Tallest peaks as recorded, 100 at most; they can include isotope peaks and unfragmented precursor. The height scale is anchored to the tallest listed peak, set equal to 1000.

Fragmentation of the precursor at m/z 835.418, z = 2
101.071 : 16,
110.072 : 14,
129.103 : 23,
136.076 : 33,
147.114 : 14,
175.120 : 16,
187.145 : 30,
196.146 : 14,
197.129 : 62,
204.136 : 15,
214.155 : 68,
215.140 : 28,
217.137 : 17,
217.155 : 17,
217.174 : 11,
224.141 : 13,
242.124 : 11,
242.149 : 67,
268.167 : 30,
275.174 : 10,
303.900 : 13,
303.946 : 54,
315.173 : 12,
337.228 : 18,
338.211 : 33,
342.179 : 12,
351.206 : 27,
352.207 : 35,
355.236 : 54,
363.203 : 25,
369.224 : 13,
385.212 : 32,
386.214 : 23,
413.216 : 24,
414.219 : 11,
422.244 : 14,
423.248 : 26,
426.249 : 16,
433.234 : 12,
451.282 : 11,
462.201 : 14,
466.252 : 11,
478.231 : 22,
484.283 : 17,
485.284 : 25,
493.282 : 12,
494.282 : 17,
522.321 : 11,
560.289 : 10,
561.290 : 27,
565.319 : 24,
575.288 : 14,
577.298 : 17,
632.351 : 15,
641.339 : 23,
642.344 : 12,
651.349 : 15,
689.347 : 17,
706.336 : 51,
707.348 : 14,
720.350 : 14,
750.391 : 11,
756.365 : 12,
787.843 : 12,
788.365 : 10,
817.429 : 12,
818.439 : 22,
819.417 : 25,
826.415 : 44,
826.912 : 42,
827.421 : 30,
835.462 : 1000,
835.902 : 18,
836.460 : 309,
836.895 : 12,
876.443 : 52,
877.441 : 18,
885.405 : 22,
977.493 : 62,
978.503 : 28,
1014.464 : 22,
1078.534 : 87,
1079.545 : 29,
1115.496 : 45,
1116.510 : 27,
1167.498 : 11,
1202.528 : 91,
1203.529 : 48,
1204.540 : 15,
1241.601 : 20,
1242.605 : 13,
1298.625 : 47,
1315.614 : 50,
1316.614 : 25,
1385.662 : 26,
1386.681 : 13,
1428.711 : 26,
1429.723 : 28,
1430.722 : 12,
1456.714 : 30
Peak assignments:
1202.528	y12
214.155	a2
242.149	b2
355.236	b3
706.336	y14-NH3 2+
1315.614	y13
1203.529	y12 M+1
1115.496	y11
826.415	parent-H2O 2+
826.912	parent-H2O 2+ M+1
338.211	b3-NH3
827.421	parent-H2O 2+ M+2
1429.723	y14 M+1
1428.711	y14
1316.614	y13 M+1
641.339	y7
885.405	y9
1014.464	y10
337.228	b3-H2O
175.120	y1
101.071	a1
426.249	y4
1204.540	y12 M+2
224.141	b2-H2O
369.224	y3
642.344	y7 M+1
756.365	y8
1430.722	y14 M+2
Plausible peptides: {"QILLSTEEDSGAGPPR": "strong"}
PTMs: none
Elemental formula: C70H116N20O27
Calculated mass: 1668.8319 Da
Intensity explained: 24%
Bonds covered: 11 of 15
Protein match: Rho guanine nucleotide exchange factor 1 (Arhgef1, Q61210)
Position in protein: 835-850
Neutral mass: 1668.821 Da
Residues the ladder does not order: Q1-I2, S10-A12

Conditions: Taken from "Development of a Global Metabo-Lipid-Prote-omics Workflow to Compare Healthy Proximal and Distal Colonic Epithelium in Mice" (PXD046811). Source organism: Mus musculus. Sample conditions: genotype: wild type; health: healthy. Digestion enzyme: trypsin. Instrument: Q Exactive HF-X, HCD.